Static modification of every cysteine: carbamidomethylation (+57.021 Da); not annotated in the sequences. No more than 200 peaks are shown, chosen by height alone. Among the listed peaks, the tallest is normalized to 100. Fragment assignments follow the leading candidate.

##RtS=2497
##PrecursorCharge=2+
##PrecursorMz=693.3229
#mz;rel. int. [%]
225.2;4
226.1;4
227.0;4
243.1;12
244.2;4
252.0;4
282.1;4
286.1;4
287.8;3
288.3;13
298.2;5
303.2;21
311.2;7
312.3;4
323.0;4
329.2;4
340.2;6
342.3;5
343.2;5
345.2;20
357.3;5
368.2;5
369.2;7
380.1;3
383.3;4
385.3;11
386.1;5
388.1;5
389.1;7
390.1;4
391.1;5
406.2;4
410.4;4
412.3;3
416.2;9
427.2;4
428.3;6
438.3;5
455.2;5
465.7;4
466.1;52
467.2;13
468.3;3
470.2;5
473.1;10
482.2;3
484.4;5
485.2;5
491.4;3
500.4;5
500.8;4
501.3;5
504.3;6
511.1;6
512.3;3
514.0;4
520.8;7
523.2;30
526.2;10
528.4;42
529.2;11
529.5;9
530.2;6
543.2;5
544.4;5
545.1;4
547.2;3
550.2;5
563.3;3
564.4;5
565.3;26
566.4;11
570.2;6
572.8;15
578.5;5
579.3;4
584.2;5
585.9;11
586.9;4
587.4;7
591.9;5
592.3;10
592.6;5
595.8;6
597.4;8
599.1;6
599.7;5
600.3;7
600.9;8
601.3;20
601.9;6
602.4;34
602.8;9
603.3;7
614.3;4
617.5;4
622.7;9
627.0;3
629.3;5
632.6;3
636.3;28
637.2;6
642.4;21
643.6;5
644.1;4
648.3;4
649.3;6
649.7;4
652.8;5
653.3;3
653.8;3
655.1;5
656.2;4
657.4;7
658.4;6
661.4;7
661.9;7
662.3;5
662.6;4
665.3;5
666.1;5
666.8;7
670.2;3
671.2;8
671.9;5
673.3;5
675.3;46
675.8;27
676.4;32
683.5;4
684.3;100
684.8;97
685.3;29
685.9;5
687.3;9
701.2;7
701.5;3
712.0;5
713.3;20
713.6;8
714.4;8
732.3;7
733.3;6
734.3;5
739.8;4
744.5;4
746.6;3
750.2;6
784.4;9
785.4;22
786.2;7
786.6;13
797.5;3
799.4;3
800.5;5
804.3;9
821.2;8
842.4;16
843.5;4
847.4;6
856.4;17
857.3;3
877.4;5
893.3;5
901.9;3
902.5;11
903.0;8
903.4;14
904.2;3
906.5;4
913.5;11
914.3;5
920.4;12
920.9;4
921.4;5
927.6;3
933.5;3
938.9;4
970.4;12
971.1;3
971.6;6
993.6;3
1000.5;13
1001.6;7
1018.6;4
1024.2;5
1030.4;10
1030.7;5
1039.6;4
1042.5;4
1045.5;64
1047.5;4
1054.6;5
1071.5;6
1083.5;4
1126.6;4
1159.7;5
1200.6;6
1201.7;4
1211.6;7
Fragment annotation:
298.2 b3-NH3
303.2 y2
416.2 b4
466.1 y3
467.2 y3 13C
565.3 y4
566.4 y4 13C
570.2 b6-NH3
600.9 y10(2+)
636.3 y5
637.2 y5 13C
684.3 p-H2O(2+)
732.3 b7-H2O
750.2 b7
799.4 y6
804.3 b8-NH3
856.4 y7
857.3 y7 13C
903.4 b9-NH3
904.2 b9-NH3 13C
920.4 b9
970.4 y8
1083.5 b10
1211.6 b11
Putative IDs:
* GQETNGYAVYQR | very strong, 99%
Mods: none | Monoisotopic mass: 1384.6371 Da | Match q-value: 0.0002 | Protein's organism: Prymnesium parvum

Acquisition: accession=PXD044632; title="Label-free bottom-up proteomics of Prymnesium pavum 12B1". Sample organism: Prymnesium parvum. Sample conditions: strain: 12B1; material: lyophilized cell pellet; extract: tryptic peptides (urea/SDS lysate). Protease used: trypsin. The instrument was Orbitrap Fusion, and the fragmentation method was CID. Fragment masses are of low resolution, good to about 0.5 m/z.